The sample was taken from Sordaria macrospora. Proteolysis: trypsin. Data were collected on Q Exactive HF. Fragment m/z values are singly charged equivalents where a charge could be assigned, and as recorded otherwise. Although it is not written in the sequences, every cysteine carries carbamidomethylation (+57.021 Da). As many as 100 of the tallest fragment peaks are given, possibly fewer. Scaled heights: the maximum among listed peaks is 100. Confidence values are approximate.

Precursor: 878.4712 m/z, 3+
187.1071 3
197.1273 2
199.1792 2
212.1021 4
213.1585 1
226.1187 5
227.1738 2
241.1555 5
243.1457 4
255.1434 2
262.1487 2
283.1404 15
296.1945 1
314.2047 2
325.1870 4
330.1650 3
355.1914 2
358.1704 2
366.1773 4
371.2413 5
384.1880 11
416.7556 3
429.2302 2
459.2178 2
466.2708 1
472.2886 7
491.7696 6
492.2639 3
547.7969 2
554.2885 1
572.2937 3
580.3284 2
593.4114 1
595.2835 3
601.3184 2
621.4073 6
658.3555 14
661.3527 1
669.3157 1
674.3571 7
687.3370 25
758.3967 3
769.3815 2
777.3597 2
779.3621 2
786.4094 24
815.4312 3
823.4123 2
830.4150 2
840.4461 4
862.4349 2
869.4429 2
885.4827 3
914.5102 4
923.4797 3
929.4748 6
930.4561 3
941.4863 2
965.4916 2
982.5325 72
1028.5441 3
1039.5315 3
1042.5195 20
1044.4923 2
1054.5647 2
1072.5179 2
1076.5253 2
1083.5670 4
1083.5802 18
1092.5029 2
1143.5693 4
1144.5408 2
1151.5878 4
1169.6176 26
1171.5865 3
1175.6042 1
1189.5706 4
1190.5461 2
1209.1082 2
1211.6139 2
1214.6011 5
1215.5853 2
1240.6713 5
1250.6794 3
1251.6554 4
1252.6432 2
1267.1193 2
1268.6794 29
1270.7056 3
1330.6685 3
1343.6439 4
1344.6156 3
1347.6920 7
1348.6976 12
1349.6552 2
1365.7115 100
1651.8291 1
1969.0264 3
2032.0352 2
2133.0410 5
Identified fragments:
371.24 → y3 +PVR
472.29 → y4 +T
658.36 → y6 +GE
786.41 → y7 +Q
885.48 → y8 +V
982.53 → y9 +P
491.77 → y9^2+
1083.58 → y10 +T
1365.71 → y13 +PGQ
241.16 → b2 +[Formyl]-LV
355.19 → b3 +N
840.45 → b7
1169.62 → b10 +TLD
1268.68 → b11 +V
769.38 → y7-NH3
965.49 → y9-NH3
1347.69 → y13-H2O
466.27 → b4-NH3
1250.68 → b11-H2O
1251.66 → b11-NH3
1348.70 → b12-NH3
674.36 → b12-H2O^2+
1171.59 → b22-H2O^2+
213.16 → a2
197.13 → int. VP
243.15 → int. NK
283.14 → int. PGQ
325.19 → int. PVQ
330.17 → int. TLD
384.19 → int. PGQT
687.34 → int. PPYTLD
Top hit: [Formyl]-LVNKPPYTLDVPGQTPVQGETPVR
Confidence in the match: very likely
PTMs: formylation on the N-terminus; Monoisotopic mass: 2632.3861 Da; Mass error: +2.2 ppm; Explained intensity: 68%; Backbone bonds with an ion: 12 of 23; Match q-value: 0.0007; Precursor neutral mass: 2632.392 Da